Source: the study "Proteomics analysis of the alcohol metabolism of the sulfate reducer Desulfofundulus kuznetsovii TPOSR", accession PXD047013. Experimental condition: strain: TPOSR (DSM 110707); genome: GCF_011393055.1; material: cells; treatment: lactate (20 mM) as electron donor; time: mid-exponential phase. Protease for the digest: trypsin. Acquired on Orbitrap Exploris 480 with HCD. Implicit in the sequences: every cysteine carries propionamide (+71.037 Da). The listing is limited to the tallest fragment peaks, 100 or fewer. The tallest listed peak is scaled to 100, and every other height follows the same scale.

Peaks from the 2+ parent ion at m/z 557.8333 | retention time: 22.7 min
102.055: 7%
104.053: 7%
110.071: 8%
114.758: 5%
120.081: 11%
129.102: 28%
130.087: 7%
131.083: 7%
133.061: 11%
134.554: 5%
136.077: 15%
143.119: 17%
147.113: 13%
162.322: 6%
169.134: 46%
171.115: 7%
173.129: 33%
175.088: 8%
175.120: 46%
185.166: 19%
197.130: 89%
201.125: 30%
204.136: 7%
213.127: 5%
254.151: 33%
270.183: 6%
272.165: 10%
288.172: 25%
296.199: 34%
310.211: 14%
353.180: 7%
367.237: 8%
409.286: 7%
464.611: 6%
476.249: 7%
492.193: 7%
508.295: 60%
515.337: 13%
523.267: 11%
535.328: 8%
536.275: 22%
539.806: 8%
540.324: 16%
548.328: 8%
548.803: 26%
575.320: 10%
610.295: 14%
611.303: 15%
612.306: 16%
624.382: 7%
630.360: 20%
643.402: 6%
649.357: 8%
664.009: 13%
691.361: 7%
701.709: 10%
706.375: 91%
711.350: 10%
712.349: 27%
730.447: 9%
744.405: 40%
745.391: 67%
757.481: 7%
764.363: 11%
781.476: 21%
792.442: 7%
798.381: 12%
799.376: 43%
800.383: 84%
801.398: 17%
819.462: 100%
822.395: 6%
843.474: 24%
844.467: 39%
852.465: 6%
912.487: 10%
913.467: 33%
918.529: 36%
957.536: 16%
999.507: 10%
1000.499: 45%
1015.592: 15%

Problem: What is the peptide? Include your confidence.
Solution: {"VPVIGITGSSGK": "strong, 90%"}

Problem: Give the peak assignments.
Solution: {"147.113": "y1 +K", "204.136": "y2 +G", "536.275": "y6", "649.357": "y7 +I", "706.375": "y8 +G", "819.462": "y9 +I", "918.529": "y10 +V", "1015.592": "y11 +P", "508.295": "y11++", "197.130": "b2 +VP", "296.199": "b3 +V", "409.286": "b4 +I", "129.102": "y1-H2O", "130.087": "y1-NH3", "169.134": "a2", "270.183": "internal VIG", "367.237": "internal PVIG"}
Apparently also in the isolation window: GTLVNDQVLR [z=2] - y1 175.120, y4 515.337, y5 630.360, y6 744.405, y7 843.474